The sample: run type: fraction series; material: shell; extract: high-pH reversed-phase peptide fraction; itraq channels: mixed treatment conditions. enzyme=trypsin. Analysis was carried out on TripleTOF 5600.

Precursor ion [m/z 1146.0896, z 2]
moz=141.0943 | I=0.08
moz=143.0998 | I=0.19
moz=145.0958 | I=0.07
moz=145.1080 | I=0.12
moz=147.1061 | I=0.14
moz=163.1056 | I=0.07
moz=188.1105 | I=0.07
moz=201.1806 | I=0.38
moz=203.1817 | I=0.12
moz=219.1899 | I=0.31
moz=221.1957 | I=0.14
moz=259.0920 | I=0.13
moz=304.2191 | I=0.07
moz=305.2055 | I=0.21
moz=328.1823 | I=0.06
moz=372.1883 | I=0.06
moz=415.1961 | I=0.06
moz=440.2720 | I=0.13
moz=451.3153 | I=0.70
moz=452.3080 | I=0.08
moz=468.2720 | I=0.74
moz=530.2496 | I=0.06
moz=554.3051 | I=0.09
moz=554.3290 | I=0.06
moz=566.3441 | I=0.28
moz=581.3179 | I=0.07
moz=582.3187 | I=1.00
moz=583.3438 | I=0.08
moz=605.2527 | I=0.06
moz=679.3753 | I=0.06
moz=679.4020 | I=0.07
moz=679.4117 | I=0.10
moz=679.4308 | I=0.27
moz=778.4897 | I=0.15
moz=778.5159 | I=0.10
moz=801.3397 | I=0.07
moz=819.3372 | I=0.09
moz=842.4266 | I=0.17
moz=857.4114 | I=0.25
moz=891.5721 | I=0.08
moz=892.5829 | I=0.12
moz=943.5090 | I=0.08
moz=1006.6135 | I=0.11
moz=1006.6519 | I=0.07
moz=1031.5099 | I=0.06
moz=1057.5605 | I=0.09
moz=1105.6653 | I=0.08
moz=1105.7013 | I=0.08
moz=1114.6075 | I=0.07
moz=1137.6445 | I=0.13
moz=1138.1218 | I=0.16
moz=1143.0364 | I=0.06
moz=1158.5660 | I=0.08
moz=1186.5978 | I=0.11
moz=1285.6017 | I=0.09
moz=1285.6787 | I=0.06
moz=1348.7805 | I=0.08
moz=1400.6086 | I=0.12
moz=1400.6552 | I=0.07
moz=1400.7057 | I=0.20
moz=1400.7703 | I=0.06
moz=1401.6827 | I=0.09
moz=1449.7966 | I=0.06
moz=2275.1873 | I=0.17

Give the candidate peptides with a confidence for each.
  [+304.2054]-YNPYTNEVDIVIDK[+304.2054] | confident

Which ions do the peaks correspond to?
328.1823 is internal VDI, 440.2720 is a1, 451.3153 is y1, 468.2720 is b1, 554.3290 is a2, 566.3441 is y2, 582.3187 is b2, 605.2527 is internal PYTNE, 679.3753 is b3, 679.4308 is y3, 778.4897 is y4, 842.4266 is b4, 891.5721 is y5, 1006.6135 is y6, 1105.6653 is y7, 1348.7805 is y9, 1400.6552 is b9, 1449.7966 is y10

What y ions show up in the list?
y1, y2, y3, y4, y5, y6, y7, y9 and y10.

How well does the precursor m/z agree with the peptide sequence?
The expected m/z is 1146.1226, making the error -28.8 ppm.

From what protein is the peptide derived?
Strictosidine synthase conserved region domain-containing protein (Ahy_A03g013770, A0A445DW73), residues 187 to 200; the same sequence is also encoded elsewhere (other genes: 1).

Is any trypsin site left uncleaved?
No missed cleavages.